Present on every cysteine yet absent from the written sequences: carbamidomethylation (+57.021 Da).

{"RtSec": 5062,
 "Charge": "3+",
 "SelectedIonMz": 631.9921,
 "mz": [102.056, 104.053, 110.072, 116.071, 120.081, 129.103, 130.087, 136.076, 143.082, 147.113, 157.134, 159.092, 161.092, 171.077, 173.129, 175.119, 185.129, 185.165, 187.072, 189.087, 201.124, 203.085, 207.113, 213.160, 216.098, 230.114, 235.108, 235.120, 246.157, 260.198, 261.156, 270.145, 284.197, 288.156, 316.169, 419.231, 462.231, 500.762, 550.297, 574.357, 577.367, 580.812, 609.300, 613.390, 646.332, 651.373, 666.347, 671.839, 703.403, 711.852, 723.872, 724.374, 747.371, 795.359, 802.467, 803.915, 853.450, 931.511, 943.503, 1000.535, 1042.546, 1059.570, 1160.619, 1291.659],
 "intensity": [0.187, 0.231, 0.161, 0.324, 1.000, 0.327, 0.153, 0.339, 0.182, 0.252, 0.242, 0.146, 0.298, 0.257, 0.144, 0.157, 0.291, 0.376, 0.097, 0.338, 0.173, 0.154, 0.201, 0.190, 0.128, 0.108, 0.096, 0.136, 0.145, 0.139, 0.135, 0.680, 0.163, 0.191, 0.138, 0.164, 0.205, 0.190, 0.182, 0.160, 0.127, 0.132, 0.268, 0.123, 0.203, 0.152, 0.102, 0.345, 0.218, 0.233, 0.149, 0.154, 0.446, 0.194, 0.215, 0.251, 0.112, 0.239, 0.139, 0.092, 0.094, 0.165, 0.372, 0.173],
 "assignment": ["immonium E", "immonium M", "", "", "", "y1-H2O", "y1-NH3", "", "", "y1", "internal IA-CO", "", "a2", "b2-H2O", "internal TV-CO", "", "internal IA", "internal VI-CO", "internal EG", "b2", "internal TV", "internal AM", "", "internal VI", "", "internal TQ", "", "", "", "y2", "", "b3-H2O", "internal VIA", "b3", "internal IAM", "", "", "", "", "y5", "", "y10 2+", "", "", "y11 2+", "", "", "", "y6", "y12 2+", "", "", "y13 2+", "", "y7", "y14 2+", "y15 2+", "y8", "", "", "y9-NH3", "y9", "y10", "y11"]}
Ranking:
#1 STVIAMMTQEVEGEKIK	99%
Elemental formula: C80H140N20O28S2; Theoretical neutral mass: 1892.9587 Da; Error: -2.2 ppm; Neutral mass: 1892.954 Da; Order not shown by the fragments: S1-T2, G13-K15

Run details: Sampled organism(s): Homo sapiens. Recorded for this sample: material: bladder tissue; method: LC-MS/MS, Q Exactive HF. Proteins were digested with trypsin. Fragmentation method: HCD.